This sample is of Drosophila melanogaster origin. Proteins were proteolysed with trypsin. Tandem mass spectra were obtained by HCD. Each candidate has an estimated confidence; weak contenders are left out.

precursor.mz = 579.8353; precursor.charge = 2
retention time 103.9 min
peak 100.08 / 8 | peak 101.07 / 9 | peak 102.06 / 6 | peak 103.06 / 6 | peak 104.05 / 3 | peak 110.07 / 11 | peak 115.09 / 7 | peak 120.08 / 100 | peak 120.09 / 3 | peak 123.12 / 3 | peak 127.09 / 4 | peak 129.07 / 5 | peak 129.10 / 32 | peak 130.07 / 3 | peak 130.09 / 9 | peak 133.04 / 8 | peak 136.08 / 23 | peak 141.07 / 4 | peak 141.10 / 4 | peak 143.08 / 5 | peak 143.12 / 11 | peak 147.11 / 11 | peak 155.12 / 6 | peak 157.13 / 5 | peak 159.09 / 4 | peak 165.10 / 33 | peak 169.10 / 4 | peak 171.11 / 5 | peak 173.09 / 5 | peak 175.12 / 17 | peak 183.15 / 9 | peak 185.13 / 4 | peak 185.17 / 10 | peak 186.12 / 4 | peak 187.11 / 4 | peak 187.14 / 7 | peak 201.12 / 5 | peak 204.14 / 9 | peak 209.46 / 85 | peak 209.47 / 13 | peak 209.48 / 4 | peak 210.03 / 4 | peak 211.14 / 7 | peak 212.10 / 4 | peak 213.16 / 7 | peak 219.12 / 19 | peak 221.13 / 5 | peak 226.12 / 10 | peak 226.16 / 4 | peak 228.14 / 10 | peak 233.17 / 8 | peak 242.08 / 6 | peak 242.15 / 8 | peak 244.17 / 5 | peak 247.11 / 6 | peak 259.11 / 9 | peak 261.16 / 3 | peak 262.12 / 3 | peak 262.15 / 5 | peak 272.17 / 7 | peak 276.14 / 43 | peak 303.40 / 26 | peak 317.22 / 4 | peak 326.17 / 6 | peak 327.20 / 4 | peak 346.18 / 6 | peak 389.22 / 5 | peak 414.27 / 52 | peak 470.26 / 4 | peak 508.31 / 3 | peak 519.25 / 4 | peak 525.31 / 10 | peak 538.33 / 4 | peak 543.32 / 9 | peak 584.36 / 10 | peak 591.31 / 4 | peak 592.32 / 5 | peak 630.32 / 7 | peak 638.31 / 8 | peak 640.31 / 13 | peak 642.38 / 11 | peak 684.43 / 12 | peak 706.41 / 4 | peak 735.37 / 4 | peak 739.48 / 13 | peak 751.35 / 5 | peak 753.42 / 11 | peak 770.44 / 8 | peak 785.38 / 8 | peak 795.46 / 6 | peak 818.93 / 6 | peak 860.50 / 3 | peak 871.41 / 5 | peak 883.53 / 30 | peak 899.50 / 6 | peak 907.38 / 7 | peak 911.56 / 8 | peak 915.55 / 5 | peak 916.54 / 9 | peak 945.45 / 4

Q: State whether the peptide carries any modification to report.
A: Nope.

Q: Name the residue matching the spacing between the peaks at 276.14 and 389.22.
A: Gap of 113.08 observed, consistent with residue mass 113.08 for leucine or isoleucine (L/I).

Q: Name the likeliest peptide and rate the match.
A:
#1 FQLQVEPLGK [0.99]

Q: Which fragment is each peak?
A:
y1 +K	147.11
y2 +G	204.14
y3 +L	317.22
y4 +P	414.27
y5 +E	543.32
y6 +V	642.38
y7 +Q	770.44
y8 +L	883.53
b2 +FQ	276.14
b3 +L	389.22
y1-18	129.10
y1-17	130.09
y2-18	186.12
y2-17	187.11
y5-18	525.31
y7-17	753.42
b2-17	259.11
int VEP	326.17
int LQVE	470.26
immonium Q	101.07
immonium E	102.06
immonium F	120.08

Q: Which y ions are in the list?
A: y1, y2, y3, y4, y5, y6, y7 and y8.

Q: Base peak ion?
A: The peak at m/z 120.08 is immonium F: the immonium ion of phenylalanine.

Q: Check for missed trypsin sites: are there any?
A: It has none.